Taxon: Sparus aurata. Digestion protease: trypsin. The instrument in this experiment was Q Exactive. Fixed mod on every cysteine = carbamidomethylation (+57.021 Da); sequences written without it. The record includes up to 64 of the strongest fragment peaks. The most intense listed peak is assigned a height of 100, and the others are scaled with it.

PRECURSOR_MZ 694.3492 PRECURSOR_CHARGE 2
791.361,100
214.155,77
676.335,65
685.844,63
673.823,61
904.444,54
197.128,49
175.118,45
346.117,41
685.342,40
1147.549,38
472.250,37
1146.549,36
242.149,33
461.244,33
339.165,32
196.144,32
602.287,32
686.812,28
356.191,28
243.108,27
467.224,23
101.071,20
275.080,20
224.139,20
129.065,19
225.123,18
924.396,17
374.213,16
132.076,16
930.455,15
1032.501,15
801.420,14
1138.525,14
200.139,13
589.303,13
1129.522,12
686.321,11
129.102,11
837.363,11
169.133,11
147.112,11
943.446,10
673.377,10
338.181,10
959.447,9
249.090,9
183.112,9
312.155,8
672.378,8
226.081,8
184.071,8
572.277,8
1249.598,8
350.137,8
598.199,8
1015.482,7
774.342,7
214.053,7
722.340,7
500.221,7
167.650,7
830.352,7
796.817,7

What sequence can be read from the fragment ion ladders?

Precursor m/z = 694.3492, charge = 2+, neutral mass = 1386.684 Da.

y ladder (C-terminus first), start = water + proton (19.018):
y1 175.118: +156.100 = R
y3 374.213: +199.095 = a gap, perhaps A + Q
y4 461.244: +87.031 = S
y5 589.303: +128.059 = Q
y6 676.335: +87.032 = S
y7 791.361: +115.026 = D
y8 904.444: +113.083 = L/I
y9 1032.501: +128.057 = Q
y10 1146.549: +114.048 = N
What remains between the final y ion and the whole peptide (MH+)? 241.14 = a gap, perhaps L/I + Q

b ions read from the N-terminal end; the starting point is a proton (1.007):
b2 242.149: +241.142 = a gap, perhaps L/I + Q
b3 356.191: +114.042 = N

Combined: (241.142 Da)NQLDSQS(199.095 Da)R. These steps give only the mass of each gap. Each L may be isoleucine.

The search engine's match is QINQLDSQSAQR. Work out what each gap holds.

QI accounts for the 241.142 gap (calc. 241.143).
AQ accounts for the 199.095 gap (calc. 199.096).
Calculated mass 1386.685 Da; observed 1386.684 Da.

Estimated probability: 0.99
Peak annotations: {"y1": 175.12, "y3": 374.21, "y4": 461.24, "y5": 589.30, "y6": 676.34, "y7": 791.36, "y8": 904.44, "y9": 1032.50, "y10": 1146.55, "b2": 242.15, "b3": 356.19, "y5-NH3": 572.28, "y9-NH3": 1015.48, "y10-NH3": 1129.52, "b2-H2O": 224.14, "b2-NH3": 225.12, "b3-H2O": 338.18, "b3-NH3": 339.17, "b4-NH3": 467.22, "a1": 101.07, "a2": 214.16, "p-H2O²⁺": 685.34, "internal-NQ": 243.11, "p-H2O²⁺+i": 685.84, "y10+i": 1147.55}